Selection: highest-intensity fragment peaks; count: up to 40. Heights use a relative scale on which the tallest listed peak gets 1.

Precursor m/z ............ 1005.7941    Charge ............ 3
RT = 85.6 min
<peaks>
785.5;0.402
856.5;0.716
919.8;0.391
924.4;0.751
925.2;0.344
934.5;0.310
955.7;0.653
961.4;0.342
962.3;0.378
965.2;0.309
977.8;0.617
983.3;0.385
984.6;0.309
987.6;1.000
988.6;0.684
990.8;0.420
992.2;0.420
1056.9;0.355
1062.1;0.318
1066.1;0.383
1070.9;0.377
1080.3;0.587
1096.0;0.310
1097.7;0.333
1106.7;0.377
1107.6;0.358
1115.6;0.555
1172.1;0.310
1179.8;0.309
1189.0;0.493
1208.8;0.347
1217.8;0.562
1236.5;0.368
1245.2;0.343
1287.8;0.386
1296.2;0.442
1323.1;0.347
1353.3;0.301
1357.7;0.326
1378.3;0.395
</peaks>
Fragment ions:
785.5  y7
856.5  y8
955.7  y9
1357.7  y13
1080.3  b19²⁺
1115.6  b20²⁺
1189.0  b21²⁺
1217.8  b22²⁺
1353.3  b25²⁺
Top candidate: GM(ox)TEEKDYDWTVSVEDGTVAFGSALYK isolated at M+1 - 90%
Modified residues: oxidation on M2
Formula: C133H196N30O48S
Theoretical neutral mass: 3013.3539 Da
Source protein: Elongation factor 2 (fusA, A0A558GC71)
Taxon: Haloferax volcanii
Residues whose order the peaks leave open: G1-V14, E15-T18, S23-L25, Y26-K27

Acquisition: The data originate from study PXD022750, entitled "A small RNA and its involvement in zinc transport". Sample origin: Haloferax volcanii. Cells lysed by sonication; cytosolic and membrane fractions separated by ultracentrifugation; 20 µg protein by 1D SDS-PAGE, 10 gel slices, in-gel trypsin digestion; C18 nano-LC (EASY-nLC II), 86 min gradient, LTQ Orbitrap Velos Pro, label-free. Conditions of this sample: strain: H66; genotype: wild type; material: cells; extract: cytosolic fraction; medium: Hv-Ca medium with uracil; time: exponential phase (OD650 0.6-0.74). The digest was prepared with trypsin. Instrument: LTQ Orbitrap Velos (fragmentation by CID). MS2 resolution: low (0.5 m/z tolerance).